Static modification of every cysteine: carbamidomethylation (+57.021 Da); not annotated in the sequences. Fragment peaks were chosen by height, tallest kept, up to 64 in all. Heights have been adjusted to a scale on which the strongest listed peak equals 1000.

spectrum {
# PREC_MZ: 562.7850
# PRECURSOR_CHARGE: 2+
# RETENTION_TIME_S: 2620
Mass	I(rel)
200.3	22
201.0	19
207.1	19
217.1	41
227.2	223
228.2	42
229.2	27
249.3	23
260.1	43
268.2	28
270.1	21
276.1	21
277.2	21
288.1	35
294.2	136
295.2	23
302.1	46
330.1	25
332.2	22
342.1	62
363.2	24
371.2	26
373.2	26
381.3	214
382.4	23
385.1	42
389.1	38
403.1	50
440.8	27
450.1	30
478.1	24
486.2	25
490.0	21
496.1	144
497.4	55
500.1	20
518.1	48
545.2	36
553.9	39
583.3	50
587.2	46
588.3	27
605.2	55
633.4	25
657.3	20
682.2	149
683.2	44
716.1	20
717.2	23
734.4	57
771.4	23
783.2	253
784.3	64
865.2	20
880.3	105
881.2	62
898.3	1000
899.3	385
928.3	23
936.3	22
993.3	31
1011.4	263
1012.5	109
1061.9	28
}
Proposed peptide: LLDTWDSFK (prob. 99%)
Mods: none
Molecular formula: C53H77N11O16
Mass error: +0.4 ppm
Intensity explained: 70%
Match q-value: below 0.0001
Precursor neutral mass: 1123.555 Da
Residues the ladder does not order: F8-K9
Labelled peaks: b2 (227.2), y2-H2O (276.1), y2-NH3 (277.2), y2 (294.2), b3 (342.1), y3-H2O (363.2), y3 (381.3), y3 iso1 (382.4), y4-H2O (478.1), y4 (496.1), y5 (682.2), y5 iso1 (683.2), y6 (783.2), y6 iso1 (784.3), y7-H2O (880.3), y7 (898.3), y7 iso1 (899.3), y8-H2O (993.3), y8 (1011.4), y8 iso1 (1012.5)

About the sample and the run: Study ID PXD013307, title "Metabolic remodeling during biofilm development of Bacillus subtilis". The sample material stems from Bacillus subtilis subsp. subtilis NCIB 3610 = ATCC 6051 = DSM 10. Sample conditions: strain: NCIB 3610; material: pellicle biofilm cells; time: 28 h. The proteins were cleaved with trypsin. Acquired with HCD fragmentation. Fragment m/z values are accurate only to about 0.5.